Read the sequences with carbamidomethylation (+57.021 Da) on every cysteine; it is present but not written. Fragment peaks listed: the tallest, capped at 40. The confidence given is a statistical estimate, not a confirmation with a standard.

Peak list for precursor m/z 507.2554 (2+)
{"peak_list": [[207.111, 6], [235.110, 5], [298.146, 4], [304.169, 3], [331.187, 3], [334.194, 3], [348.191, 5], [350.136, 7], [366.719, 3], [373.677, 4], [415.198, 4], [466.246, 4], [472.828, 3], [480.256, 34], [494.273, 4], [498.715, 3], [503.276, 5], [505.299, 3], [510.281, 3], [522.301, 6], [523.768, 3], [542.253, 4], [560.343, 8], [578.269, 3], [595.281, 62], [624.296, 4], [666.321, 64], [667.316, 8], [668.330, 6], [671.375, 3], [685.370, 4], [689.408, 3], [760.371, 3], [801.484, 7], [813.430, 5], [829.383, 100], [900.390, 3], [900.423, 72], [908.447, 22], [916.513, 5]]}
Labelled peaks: 480.256 y4, 595.281 y5 +D, 298.146 y5^2, 666.321 y6 +A, 829.383 y7 +Y, 415.198 y7^2, 900.423 y8 +A, 348.191 b3 +IAY, 207.111 internal AY-CO, 235.110 internal AY, 350.136 internal YAD
Call: IAYADFASR
Conf.: 99%
Also possible: none found
Modified residues: none; Error: -1.5 ppm; Cleavages seen: 5 of 8; Organism: Caulobacter vibrioides; Measured neutral mass: 1012.496 Da

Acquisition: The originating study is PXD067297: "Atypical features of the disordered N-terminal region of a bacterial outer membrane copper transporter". The origin of the sample is Caulobacter vibrioides NA1000. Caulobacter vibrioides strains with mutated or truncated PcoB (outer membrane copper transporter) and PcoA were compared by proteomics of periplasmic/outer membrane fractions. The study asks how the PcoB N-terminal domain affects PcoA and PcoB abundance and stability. Recorded for this sample: strain: NA1000; medium: PYE. The digest was prepared with trypsin. Instrument used: timsTOF Pro.